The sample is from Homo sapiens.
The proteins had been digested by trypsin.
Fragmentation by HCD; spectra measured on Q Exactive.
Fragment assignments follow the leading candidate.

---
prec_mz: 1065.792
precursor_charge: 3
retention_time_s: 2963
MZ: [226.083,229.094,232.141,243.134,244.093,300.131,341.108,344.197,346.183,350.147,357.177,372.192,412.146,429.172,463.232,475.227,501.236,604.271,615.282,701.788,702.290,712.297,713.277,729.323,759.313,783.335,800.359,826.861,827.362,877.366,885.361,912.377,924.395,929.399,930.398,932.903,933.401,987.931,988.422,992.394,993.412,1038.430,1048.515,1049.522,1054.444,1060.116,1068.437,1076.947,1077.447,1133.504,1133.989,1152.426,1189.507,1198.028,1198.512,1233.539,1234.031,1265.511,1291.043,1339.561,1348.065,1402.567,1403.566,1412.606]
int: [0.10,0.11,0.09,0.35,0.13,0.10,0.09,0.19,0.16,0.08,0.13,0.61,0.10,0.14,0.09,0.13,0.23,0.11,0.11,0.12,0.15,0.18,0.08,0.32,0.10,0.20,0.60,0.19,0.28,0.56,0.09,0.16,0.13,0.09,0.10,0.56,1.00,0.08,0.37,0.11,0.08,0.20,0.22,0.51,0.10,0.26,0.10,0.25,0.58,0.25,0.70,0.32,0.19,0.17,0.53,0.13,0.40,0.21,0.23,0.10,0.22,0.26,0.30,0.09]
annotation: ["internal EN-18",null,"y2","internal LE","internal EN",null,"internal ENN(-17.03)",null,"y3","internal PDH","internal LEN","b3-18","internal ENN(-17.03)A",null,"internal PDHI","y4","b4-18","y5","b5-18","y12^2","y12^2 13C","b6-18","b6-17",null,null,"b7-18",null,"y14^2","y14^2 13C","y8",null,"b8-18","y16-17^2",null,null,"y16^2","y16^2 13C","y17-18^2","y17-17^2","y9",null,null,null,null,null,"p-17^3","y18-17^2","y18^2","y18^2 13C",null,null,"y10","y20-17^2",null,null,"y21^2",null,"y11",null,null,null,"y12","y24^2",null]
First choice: EFLENN(-17.03)AELC(+57.02)QPDHIHIC(+57.02)DGSEEENGR (0.60); EFLEN(-17.03)NAELC(+57.02)QPDHIHIC(+57.02)DGSEEENGR (0.15)
These differ only in where the modification sits.
Measured neutral mass: 3194.354 Da